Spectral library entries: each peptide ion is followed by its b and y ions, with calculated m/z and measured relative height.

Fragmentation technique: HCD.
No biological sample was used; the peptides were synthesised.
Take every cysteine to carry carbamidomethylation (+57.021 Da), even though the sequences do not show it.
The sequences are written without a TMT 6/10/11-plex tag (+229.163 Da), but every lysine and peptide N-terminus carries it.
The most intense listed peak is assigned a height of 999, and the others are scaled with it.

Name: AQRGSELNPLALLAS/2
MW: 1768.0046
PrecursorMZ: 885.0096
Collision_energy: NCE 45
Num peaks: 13
177.09 20 y2
301.21 40 b1
429.27 30 b2
486.28 100 b7++
543.30 999 b8++
585.37 20 b3
591.83 679 b9++
648.37 210 b10++
683.89 80 b11++
858.46 90 b6
971.55 30 b7
1085.59 240 b8
1295.73 10 b10

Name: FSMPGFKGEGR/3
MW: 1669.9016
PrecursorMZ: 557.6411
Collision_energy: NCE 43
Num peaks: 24
175.12 559 y1
232.14 999 y2
361.18 50 y3
377.24 470 b1
388.23 20 y5++
418.20 200 y4
461.77 30 y6++
464.27 939 b2
490.28 20 y7++
538.81 320 y8++
595.31 450 b3
604.33 50 y9++
627.36 50 b7++
647.84 70 y10++
655.87 30 b8++
692.36 30 b4
720.39 60 b9++
748.90 80 b10++
749.39 230 b5
775.46 30 y5
896.45 40 b6
979.55 40 y7
1076.60 150 y8
1294.68 20 y10

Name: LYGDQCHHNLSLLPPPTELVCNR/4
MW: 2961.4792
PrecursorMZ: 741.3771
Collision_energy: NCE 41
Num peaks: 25
175.12 720 y1
289.16 103 y2
343.25 543 b1
449.19 279 y3
452.21 309 b9+++
494.75 264 y8++
506.32 250 b2
543.27 940 y9++
548.26 382 y4
552.26 323 b7++
591.80 323 y10++
620.79 573 b8++
661.35 500 y5
677.81 838 b9++
734.35 323 b10++
777.87 338 b11++
790.39 323 y6
806.42 382 b5
834.41 147 b12++
891.44 470 y7
966.46 382 b6
988.49 999 y8
1085.54 485 y9
1103.51 382 b7
1182.59 250 y10

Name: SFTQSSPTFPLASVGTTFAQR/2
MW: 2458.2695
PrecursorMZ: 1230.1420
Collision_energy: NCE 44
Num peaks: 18
175.12 559 y1
303.18 70 y2
317.20 999 b1
374.21 130 y3
464.27 569 b2
521.28 230 y4
565.32 509 b3
622.33 80 y5
693.38 450 b4
723.38 40 y6
780.40 380 y7
867.44 230 b6
966.50 60 y9
1037.54 80 y10
1065.54 100 b8
1212.61 40 b9
1247.67 140 y12
1394.74 40 y13

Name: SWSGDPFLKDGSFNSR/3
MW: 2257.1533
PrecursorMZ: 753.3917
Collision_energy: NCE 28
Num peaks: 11
175.12 20 y1
317.20 20 b1
503.28 10 b2
667.32 110 y6
738.92 30 b9++
748.91 999 y11++
762.36 440 b5
782.34 10 y7
796.43 140 b10++
878.45 10 y14++
1042.53 10 b15++

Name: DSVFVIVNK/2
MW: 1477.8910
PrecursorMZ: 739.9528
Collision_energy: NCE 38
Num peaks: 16
345.20 490 b1
376.28 410 y1
432.23 609 b2
490.32 649 y2
531.30 699 b3
589.39 649 y3
678.37 999 b4
702.47 569 y4
777.43 969 b5
801.54 310 y5
890.52 559 b6
948.61 330 y6
989.59 180 b7
1047.68 70 y7
1103.63 80 b8
1134.71 110 y8

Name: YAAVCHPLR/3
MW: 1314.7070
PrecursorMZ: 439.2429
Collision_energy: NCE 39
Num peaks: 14
175.12 609 y1
193.13 20 y3++
261.66 70 y4++
288.20 90 y2
385.26 769 y3
393.23 210 b1
464.27 589 b2
522.31 190 y4
535.31 999 b3
634.38 390 b4
682.35 160 y5
781.41 40 y6
794.41 90 b5
923.49 20 y8

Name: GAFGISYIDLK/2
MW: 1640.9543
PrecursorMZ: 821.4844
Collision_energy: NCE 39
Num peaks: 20
287.19 210 b1
358.23 380 b2
376.28 410 y1
489.36 999 y2
505.30 240 b3
562.32 450 b4
604.39 230 y3
675.40 310 b5
717.47 140 y4
762.43 270 b6
880.53 100 y5
925.50 180 b7
967.57 220 y6
1038.58 110 b8
1080.65 40 y7
1137.67 90 y8
1153.61 420 b9
1266.69 50 b10
1284.74 80 y9
1355.78 20 y10

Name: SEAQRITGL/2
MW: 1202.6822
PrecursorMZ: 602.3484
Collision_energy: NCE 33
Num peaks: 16
132.10 110 y1
189.12 260 y2
290.17 420 y3
317.20 240 b1
401.22 999 b5++
403.26 40 y4
446.24 599 b2
457.77 230 b6++
508.29 360 b7++
517.28 420 b3
536.80 390 b8++
559.36 100 y5
645.34 340 b4
687.41 80 y6
758.45 430 y7
887.49 200 y8

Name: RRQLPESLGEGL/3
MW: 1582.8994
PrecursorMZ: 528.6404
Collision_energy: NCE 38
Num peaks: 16
132.10 749 y1
189.12 759 y2
335.72 30 b3++
386.27 30 b1
392.26 50 b4++
440.79 30 b5++
488.27 10 y5
505.31 370 b6++
542.37 20 b2
548.82 509 b7++
605.37 300 b8++
633.88 949 b9++
670.43 10 b3
698.40 999 b10++
726.91 599 b11++
783.52 10 b4

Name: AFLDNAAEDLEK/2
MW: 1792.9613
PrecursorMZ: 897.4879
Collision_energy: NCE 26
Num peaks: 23
301.21 310 b1
376.28 500 y1
448.28 270 b2
505.32 140 y2
561.36 260 b3
618.40 799 y3
676.39 999 b4
733.43 210 y4
747.39 30 y11++
790.43 160 b5
861.47 270 b6
862.47 240 y5
932.50 150 b7
933.51 280 y6
1004.55 170 y7
1061.55 150 b8
1118.59 829 y8
1176.57 629 b9
1233.62 260 y9
1289.66 110 b10
1346.70 180 y10
1418.70 260 b11
1493.77 190 y11